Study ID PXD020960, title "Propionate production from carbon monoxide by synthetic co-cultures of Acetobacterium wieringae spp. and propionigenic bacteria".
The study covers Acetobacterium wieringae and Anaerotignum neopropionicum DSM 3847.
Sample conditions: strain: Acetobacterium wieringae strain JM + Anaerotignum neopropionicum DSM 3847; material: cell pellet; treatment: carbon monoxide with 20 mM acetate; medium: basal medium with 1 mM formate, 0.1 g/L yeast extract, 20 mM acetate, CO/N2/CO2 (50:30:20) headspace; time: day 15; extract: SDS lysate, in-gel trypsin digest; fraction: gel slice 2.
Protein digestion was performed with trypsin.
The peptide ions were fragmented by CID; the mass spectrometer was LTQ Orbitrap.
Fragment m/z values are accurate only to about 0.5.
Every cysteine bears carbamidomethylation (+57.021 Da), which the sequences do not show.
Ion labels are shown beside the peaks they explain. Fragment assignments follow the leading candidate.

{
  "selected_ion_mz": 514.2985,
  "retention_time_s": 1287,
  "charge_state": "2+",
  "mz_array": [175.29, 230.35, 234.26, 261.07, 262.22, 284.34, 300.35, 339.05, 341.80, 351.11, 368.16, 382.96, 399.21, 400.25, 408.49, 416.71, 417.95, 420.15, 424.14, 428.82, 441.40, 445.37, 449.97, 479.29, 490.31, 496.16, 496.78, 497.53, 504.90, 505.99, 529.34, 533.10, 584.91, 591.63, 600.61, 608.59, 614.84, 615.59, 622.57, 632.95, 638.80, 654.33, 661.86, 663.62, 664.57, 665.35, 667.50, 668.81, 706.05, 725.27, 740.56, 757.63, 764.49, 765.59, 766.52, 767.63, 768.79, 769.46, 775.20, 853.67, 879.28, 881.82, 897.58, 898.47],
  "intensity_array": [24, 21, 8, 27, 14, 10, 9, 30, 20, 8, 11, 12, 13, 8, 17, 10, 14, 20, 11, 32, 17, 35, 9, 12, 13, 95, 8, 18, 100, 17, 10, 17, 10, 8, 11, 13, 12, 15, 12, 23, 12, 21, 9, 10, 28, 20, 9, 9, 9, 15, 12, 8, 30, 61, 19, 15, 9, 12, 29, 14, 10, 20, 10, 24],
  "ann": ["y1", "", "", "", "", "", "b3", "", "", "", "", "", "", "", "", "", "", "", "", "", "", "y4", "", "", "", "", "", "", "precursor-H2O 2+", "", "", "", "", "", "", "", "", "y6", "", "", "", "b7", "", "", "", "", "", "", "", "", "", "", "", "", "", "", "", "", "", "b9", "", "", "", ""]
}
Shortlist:
* AVELVAAAQR 95%
Elemental formula: C44H78N14O14
Bond coverage: 5 of 9
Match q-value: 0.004
Source protein: Ig domain-containing protein (FXB42_07885, A0A5D0WN88)
Protein's organism: Acetobacterium wieringae
Observed mass: 1026.582 Da
Order taken from the database: A1-E3, V5-A6, A8-Q9